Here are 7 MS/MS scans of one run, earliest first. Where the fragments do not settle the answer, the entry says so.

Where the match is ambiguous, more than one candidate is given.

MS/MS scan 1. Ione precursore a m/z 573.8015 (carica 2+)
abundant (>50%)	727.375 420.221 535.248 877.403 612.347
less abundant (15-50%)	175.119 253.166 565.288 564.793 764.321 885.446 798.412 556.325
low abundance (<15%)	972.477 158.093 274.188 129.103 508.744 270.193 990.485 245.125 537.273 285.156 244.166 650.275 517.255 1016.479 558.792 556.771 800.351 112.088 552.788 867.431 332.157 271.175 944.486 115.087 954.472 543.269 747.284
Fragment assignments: y1 (175.119) | y4 (420.221) | y5 (535.248) | y6 (650.275) | y7 (764.321) | y8 (877.403) | y9++ (517.255) | b2 (270.193) | b5 (612.347) | b6 (727.375) | b7 (798.412) | b8 (885.446) | b9 (972.477) | y1-NH3 (158.093) | y2-NH3 (245.125) | y3-NH3 (332.157) | y9-NH3 (1016.479) | y9-NH3++ (508.744) | b2-NH3 (253.166) | b8-H2O (867.431) | b9-H2O (954.472) | a9 (944.486) | precursor-H2O++ (564.793) | precursor-NH3++ (565.288) | immonium R-NH3 (112.088)
Top hit: LRINDDASSR
Conf.: firm, 99%
Chemical formula: C45H79N17O18; Bonds covered: 9 of 9; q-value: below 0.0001; Taxon: Methanococcus maripaludis

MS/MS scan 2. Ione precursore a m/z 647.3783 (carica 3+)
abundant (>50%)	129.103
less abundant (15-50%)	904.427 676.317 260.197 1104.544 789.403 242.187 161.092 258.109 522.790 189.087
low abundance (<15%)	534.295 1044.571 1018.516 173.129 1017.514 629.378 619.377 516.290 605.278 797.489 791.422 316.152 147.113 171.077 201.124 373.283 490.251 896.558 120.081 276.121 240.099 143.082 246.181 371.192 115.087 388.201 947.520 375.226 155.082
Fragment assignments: y1 (147.113) | y8 (791.422) | y10 (947.520) | y11 (1044.571) | y11++ (522.790) | b8 (797.489) | b9 (896.558) | y1-H2O (129.103)
Top hit: NKVVVVTGVPGVGGTTVTQK
Conf.: good, 90%
Chemical formula: C85H150N24O27; Bonds covered: 5 of 19; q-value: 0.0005; Taxon: Methanococcus maripaludis
Likely co-fragmented peptide: TSSLDLADDEVK, 2+, precursor 646.82. Ions: b2 (189.087) | y2 (246.181) | b3 (276.121) | y3 (375.226) | y4 (490.251) | y5 (605.278) | y6 (676.317) | y7 (789.403) | y8 (904.427) | y9 (1017.514) | y10 (1104.544)

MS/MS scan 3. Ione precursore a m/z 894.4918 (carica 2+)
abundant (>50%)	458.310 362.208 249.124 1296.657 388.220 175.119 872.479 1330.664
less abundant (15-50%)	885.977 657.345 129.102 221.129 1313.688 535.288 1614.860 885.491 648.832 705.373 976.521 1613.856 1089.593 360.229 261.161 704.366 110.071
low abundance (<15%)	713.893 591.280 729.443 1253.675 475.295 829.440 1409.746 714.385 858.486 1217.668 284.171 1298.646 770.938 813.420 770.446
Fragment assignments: y1 (175.119) | y4 (458.310) | y6 (729.443) | y7 (858.486) | y11 (1313.688) | y11++ (657.345) | y12++ (713.893) | b2 (249.124) | b3 (362.208) | b4 (475.295) | b11 (1330.664) | b14 (1613.856) | y11-NH3 (1296.657) | y11-NH3++ (648.832) | y12-NH3 (1409.746) | y12-NH3++ (705.373) | a2 (221.129) | precursor-H2O++ (885.491) | precursor-NH3++ (885.977) | internal-FI (261.161) | b14 M+1 (1614.860)
Top hit: TFILPTQEERDLAVR
Conf.: firm, 99%
Chemical formula: C79H130N22O25; Bonds covered: 7 of 14; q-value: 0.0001; Taxon: Methanococcus maripaludis

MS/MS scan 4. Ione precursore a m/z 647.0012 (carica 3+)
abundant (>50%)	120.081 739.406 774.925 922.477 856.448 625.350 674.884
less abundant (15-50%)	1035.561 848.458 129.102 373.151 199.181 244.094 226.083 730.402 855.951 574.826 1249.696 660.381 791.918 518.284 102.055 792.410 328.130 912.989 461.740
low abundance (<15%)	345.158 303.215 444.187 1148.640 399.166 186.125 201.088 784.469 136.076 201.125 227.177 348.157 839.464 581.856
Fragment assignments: y2 (303.215) | y5 (660.381) | y7 (922.477) | y7++ (461.740) | y8 (1035.561) | y8++ (518.284) | y9 (1148.640) | y9++ (574.826) | y10 (1249.696) | y10++ (625.350) | y11++ (674.884) | y12++ (739.406) | y13++ (774.925) | y14++ (848.458) | b2 (244.094) | y1-H2O (129.102) | y12-H2O++ (730.402) | b2-H2O (226.083) | b3-H2O (373.151) | b4-H2O (444.187) | a1 (102.055) | internal-LI-CO (199.181) | internal-AE (201.088) | internal-VT (201.125) | internal-LI (227.177) | internal-FAE (348.157) | immonium F (120.081)
Top hit: ENFAEVTLIFDNKDRK
Conf.: firm, 99%
Chemical formula: C86H135N23O28; Bonds covered: 10 of 15; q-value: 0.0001; Taxon: Methanococcus maripaludis

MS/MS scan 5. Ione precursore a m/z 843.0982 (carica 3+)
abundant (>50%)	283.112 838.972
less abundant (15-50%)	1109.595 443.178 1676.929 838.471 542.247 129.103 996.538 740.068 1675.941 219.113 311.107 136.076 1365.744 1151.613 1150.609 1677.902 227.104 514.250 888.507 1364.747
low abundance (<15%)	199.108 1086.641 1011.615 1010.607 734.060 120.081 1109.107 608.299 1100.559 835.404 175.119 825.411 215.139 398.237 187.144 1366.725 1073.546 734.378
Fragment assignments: y1 (175.119) | y9 (1150.609) | y11 (1364.747) | y14 (1675.941) | y14++ (838.471) | y19++ (1109.107) | b2 (311.107) | y19-NH3++ (1100.559) | a2 (283.112) | internal-PETD (443.178) | internal-PETDV (542.247) | immonium F (120.081) | immonium Y (136.076) | y14++ M+1 (838.972) | y9 M+1 (1151.613) | y11 M+1 (1365.744)
Top hit: M[Oxidation]YPETDVPTITITEEKLEFVR
Conf.: tentative, 45%
Competing matches: M[Oxidation]YPETDVPTITITEEKIEFVR (tentative, 45%)

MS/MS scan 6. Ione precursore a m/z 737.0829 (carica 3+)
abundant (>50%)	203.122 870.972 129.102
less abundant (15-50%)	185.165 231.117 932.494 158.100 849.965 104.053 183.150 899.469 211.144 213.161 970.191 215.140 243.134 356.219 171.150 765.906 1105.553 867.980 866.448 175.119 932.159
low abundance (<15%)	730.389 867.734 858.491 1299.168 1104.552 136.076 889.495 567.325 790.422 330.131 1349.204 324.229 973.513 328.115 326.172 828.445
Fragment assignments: y15++ (765.906) | y17++ (870.972) | b2 (243.134) | b3 (356.219) | y1-H2O (129.102) | a2 (215.140)
Top hit: EILLPLGAGAFIKAEAQNPEK
Conf.: tentative, 60%
Competing matches: something unlisted (tentative, 40%)

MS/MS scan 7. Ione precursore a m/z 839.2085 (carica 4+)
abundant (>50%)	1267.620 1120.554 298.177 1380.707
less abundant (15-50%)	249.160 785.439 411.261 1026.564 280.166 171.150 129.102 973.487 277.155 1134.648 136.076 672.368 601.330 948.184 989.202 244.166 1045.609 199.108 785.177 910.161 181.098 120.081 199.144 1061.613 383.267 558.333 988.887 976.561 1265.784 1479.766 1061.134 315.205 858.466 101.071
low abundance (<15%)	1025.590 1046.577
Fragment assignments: y5 (601.330) | y6 (672.368) | y7 (785.439) | y9 (1045.609) | y28+++ (1026.564) | b2 (277.155) | a2 (249.160) | immonium F (120.081) | immonium Y (136.076)
Top hit: IYLGSDMPVKIEYEVSGSKLVFLLAPRIES
Conf.: tentative, 60%
Competing matches: something unlisted (tentative, 40%)

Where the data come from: Species in the dataset: Nitratidesulfovibrio vulgaris str. Hildenborough and Methanococcus maripaludis S2. Sample conditions: treatment: monoculture; material: whole cells; medium: CCMA medium, anaerobic, 37 °C; time: stationary phase. The sample was digested using trypsin. MS instrument: Orbitrap Exploris 480 | fragmentation: HCD.